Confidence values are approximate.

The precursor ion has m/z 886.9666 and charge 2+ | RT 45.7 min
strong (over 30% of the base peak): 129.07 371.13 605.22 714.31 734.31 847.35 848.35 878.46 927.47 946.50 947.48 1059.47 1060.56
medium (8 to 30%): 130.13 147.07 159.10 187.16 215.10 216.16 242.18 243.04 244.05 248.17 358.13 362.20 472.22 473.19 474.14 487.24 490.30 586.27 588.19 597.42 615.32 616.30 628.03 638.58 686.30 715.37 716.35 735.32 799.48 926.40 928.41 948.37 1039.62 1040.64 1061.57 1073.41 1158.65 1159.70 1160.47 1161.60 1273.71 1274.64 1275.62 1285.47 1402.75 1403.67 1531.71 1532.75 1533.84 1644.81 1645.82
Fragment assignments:
129.07 → y1-H2O
147.07 → y1
242.18 → b2
248.17 → y2
362.20 → y3
371.13 → b3
472.22 → a4 or y4-H2O
473.19 → y4-NH3
474.14 → y4-NH3 isotope
490.30 → y4
588.19 → y5-NH3
605.22 → y5
615.32 → b5
686.30 → a6
714.31 → b6
715.37 → b6 isotope
716.35 → y6-H2O
734.31 → y6
735.32 → y6 isotope
799.48 → a7
847.35 → y7
848.35 → y7 isotope
926.40 → b8
946.50 → y8
947.48 → y8 isotope
1039.62 → b9
1059.47 → y9
1158.65 → y10
1159.70 → y10 isotope
1273.71 → y11
1402.75 → y12
1531.71 → y13
1532.75 → y13 isotope
1644.81 → y14
Rank 1: KLEEDVLVLEDQNTK (99%)
Modifications: none | Calculated monoisotopic mass: 1771.9204 Da | Mass error: -1.0 ppm | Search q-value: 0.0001 | Precursor neutral mass: 1771.919 Da

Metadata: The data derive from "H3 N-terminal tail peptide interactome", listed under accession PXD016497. The biological source of the sample is Xenopus laevis. Sample details: material: egg extract; extract: biotinylated H3.3 N-terminal tail peptide pull-down, streptavidin beads. Digestion of the proteins employed trypsin. Setup: Orbitrap Fusion, HCD. Fragments were measured at unit resolution, so match them within 0.5 m/z.